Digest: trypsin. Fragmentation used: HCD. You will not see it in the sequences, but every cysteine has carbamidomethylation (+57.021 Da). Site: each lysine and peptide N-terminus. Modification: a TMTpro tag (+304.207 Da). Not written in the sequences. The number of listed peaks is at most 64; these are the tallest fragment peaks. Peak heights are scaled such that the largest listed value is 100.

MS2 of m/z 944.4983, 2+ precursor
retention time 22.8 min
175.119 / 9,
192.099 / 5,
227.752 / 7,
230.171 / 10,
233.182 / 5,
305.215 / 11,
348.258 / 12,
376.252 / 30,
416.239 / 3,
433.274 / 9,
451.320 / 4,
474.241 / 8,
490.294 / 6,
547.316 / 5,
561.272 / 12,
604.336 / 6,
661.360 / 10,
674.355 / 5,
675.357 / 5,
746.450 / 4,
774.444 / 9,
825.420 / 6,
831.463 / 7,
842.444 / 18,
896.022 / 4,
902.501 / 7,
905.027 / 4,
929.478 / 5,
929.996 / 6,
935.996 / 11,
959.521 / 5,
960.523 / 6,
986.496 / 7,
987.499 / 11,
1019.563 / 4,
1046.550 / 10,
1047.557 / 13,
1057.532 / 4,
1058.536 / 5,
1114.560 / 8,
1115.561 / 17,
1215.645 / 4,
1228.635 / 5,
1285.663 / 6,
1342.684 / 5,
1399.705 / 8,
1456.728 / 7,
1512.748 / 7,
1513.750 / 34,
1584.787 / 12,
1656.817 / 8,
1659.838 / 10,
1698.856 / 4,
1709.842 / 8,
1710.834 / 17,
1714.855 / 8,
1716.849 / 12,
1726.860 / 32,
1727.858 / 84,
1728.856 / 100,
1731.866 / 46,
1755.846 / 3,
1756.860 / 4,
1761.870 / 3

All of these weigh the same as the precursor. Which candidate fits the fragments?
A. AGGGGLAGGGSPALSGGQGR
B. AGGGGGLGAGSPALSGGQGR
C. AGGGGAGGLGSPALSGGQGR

B - AGGGGGLGAGSPALSGGQGR. Matched b and y fragment ions: 16 for A, 21 for B and 16 for C.

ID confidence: almost certain
Matched peaks: y1+ at 175.119 | whole tag at 305.215 | a1+ at 348.258 | b1+ at 376.252 | b2+ at 433.274 | y5+ at 474.241 | b3+ at 490.294 | b4+ at 547.316 | y6+ at 561.272 | b5+ at 604.336 | b6+ at 661.360 | y7+ at 674.355 | a7+ at 746.450 | b7+ at 774.444 | y9-NH3+ at 825.420 | b8+ at 831.463 | y9+ at 842.444 | b9+ at 902.501 | y10+ at 929.478 | precursor-NH3++ at 935.996 | b10+ at 959.521 | b10+ isotope at 960.523 | y11+ at 986.496 | b11+ at 1046.550 | y12+ at 1057.532 | y12+ isotope at 1058.536 | y13+ at 1114.560 | y19+ at 1512.748